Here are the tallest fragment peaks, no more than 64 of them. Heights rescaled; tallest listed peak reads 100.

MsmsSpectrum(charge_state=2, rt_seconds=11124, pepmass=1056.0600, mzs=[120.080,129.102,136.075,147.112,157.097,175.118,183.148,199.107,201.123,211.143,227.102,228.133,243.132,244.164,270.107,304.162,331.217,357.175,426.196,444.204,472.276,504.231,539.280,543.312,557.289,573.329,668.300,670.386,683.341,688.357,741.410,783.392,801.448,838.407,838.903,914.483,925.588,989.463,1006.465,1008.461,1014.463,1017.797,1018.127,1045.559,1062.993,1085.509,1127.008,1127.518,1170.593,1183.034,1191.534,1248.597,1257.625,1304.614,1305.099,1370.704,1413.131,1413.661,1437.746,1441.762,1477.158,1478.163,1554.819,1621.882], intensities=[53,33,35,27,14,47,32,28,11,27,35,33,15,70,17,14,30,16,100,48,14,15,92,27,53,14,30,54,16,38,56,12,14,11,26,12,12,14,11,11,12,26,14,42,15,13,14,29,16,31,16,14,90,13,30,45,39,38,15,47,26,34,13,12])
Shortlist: {"[Carbamyl]-LAESLLALSQQEELADLPK": "firm"}
Modified residues: carbamylation on the N-terminus
Chemical formula: C92H155N23O33
Monoisotopic mass: 2110.1158 Da
Share of listed intensity explained: 45%
Bond coverage: 13 of 18
Protein match: U3 small nucleolar RNA-associated protein 14 homolog A (UTP14A, Q9BVJ6)
Observed mass: 2110.105 Da
Ion assignments:
mz,ion
129.102,a1
147.112,y1
157.097,b1
183.148,internal-LP-CO
201.123,internal-SL
211.143,internal-LP
228.133,b2
243.132,internal-EL
244.164,y2
357.175,b3
426.196,b4-H2O
444.204,b4
472.276,y4
539.280,b5-H2O
543.312,y5
557.289,b5
741.410,b7
914.483,y8
1170.593,y10
1257.625,y11
1370.704,y12
1554.819,y14

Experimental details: Sample origin: Homo sapiens. Experimental condition: run type: fraction series; strain: HEK293; material: cells; dose: 1 mg peptide; fraction: 01. The protein sample was treated with trypsin for digestion. The fragments were produced by HCD.